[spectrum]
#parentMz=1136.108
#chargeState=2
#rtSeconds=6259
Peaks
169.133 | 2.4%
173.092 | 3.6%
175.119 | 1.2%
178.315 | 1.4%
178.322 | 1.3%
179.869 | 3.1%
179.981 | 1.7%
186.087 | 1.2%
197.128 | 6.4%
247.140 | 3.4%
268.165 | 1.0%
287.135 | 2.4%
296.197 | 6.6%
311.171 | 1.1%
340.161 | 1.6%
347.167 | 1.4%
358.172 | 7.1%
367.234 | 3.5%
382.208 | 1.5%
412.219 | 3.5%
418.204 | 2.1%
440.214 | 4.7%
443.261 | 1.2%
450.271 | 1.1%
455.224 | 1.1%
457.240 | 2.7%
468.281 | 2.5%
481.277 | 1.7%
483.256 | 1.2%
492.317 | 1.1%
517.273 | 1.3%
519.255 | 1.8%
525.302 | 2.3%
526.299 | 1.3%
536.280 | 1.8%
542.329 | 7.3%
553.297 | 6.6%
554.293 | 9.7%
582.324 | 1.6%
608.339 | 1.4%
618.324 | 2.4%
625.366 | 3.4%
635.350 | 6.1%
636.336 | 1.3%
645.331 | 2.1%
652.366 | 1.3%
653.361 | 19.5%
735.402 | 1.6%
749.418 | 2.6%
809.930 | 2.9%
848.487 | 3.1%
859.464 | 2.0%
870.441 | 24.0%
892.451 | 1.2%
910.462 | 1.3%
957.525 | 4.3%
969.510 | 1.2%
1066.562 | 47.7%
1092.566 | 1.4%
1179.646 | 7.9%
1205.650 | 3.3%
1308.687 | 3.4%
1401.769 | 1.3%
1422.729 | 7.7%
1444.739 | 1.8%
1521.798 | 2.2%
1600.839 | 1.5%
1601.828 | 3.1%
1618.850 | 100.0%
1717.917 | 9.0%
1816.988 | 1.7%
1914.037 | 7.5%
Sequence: ATGQPVVPVNEIPVPQGAVAGDR
Estimated probability: 0.99
PTMs: none
Matched intensity: 85%
Bonds covered: 17 of 22
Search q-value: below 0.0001
Measured neutral mass: 2270.201 Da
Stretches of unproven order: A1-T2, G3-Q4, P15-Q16, G17-A18, G21-D22
Identified fragments: 1618.85 = y16, 1066.56 = y11, 870.44 = y9, 653.36 = b7, 554.29 = b6, 1717.92 = y17, 1179.65 = y12, 1422.73 = y14, 1914.04 = y19, 358.17 = b4, 553.30 = int. PVNEI, 296.20 = int. PVV, 197.13 = int. PV, 635.35 = b7-H2O, 440.21 = int. PVNE, 957.53 = y19^2, 173.09 = b2, 1308.69 = y13, 625.37 = a7, 1205.65 = b12, 1601.83 = y16-NH3, 809.93 = y16^2, 287.14 = int. TGQ, 169.13 = int. PV-CO, 1521.80 = y15, 418.20 = y4, 645.33 = y7, 859.46 = y17^2, 536.28 = b6-H2O, 1816.99 = y18, 340.16 = b4-H2O, 1600.84 = y16-H2O, 382.21 = int. GQPV, 347.17 = y3, 1092.57 = b11, 636.34 = b7-NH3, 1401.77 = b14, 517.27 = y5, 526.30 = a6, 175.12 = y1, 969.51 = y10, 186.09 = int. GQ, 311.17 = int. PVN, 455.22 = b5, 492.32 = int. PVVPV

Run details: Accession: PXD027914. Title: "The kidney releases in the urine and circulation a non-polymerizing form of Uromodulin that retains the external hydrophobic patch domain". Experimental condition: organism: Homo sapiens; method: Orbitrap Fusion Lumos, trypsin digest, EThcD. Peptides were produced with trypsin as the protease. The method of fragmentation was HCD.